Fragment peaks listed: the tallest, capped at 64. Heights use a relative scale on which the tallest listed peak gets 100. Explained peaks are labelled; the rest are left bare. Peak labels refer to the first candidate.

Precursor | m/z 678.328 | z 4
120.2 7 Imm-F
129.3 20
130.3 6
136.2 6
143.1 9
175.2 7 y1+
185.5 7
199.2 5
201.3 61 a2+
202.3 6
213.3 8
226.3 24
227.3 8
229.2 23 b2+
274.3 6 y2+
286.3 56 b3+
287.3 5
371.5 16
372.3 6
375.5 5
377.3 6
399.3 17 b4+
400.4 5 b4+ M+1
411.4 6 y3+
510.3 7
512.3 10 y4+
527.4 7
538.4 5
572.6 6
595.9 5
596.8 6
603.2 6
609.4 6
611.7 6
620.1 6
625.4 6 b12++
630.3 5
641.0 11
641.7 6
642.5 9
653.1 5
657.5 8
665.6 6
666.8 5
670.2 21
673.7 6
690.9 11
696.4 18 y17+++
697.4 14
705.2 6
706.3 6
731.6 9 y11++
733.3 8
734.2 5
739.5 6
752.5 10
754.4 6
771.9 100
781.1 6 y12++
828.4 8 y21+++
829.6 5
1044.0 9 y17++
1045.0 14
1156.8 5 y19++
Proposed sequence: DLGIPKPFGPQVEEEC[Carbamidomethyl]C[Carbamidomethyl]LETHVR
Match probability: 99%
Monoisotopic mass: 2709.2891 Da; Intensity explained: 36%; Backbone bonds with an ion: 10 of 22; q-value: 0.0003; Order not fixed by the main ion series: D1-L2, P5-K6, P7-Q11, E13-E19

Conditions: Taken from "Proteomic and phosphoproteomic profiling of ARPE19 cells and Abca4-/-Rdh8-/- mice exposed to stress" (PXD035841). Species listed for the study: Homo sapiens and Mus musculus. Experimental condition: genotype: Abca4-/-Rdh8-/- double knockout; material: retina. The proteins underwent trypsin digestion. Instrument: Orbitrap Fusion Lumos; fragmentation: HCD. MS2 resolution: low (0.5 m/z tolerance).